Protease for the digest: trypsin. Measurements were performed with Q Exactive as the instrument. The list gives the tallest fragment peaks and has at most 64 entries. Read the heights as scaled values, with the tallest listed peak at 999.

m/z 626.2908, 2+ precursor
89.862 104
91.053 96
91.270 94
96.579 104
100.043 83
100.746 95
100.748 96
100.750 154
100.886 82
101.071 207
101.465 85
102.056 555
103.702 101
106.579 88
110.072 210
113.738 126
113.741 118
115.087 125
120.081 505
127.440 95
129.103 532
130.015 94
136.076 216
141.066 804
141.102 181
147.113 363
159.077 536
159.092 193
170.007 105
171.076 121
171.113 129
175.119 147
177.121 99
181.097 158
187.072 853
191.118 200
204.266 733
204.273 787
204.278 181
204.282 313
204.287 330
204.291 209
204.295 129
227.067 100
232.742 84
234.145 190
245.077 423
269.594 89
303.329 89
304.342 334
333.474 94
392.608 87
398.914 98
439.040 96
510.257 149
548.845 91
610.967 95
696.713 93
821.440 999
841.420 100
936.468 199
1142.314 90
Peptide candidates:
#1 ADEDPTLFESK (confident)
Mods: none
Formula: C54H82N12O22
Error: +0.3 ppm
Cleavages seen: 6 of 10
Explained peaks:
immonium E	102.06
immonium F	120.08
y_1-H2O	129.10
y_1	147.11
a_2	159.08
b_2	187.07
y_2	234.15
y_4	510.26
y_7	821.44
y_8	936.47